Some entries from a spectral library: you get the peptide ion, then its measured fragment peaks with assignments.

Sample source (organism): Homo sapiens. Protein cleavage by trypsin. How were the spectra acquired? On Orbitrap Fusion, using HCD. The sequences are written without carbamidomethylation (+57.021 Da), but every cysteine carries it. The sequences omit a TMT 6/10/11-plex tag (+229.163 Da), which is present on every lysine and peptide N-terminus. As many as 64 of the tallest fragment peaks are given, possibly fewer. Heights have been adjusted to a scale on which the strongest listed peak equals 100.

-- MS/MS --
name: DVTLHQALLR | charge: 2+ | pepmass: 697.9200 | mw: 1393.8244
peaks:
1240.715=100
1237.705=91
497.780=70 (b(7)++)
175.119=59 (y(1)+)
230.170=56 (tag ion)
173.458=55
1050.643=53 (y(9)+)
345.197=53 (b(1)+)
689.409=44 (p-NH3++)
658.397=44 (b(4)+)
951.576=44 (y(8)+)
462.261=41 (b(6)++)
1236.708=39
554.322=39 (b(8)++)
248.181=38
737.443=35 (y(6)+)
1165.670=26
545.313=25 (b(3)+)
850.526=25 (y(7)+)
444.266=24 (b(2)+)
771.931=24
795.456=23 (b(5)+)
688.914=23 (p-H2O++)
1220.715=22 (b(9)+)
110.071=22 (imm. H)
1107.636=21 (b(8)+)
398.232=21 (b(5)++)
994.553=18 (b(7)+)
675.906=17
376.275=17
923.516=15 (b(6)+)
600.386=13 (y(5)+)
416.272=13 (a(2)+)
967.021=11
472.325=10 (y(4)+)
921.474=10
490.290=10
1222.684=9
839.435=9
273.212=9
406.745=9
761.353=8
576.331=8
610.862=8 (b(9)++)
507.316=8
630.403=8 (a(4)+)
711.377=8
540.326=8
710.378=8
966.522=8
570.381=7
691.714=7
691.389=7
288.202=7 (y(2)+)
933.015=7
827.457=7
720.419=7 (y(6)-NH3+)
489.788=6
136.076=6
1026.572=6
575.832=6
771.427=6
1155.590=6
837.434=6
How sure: confident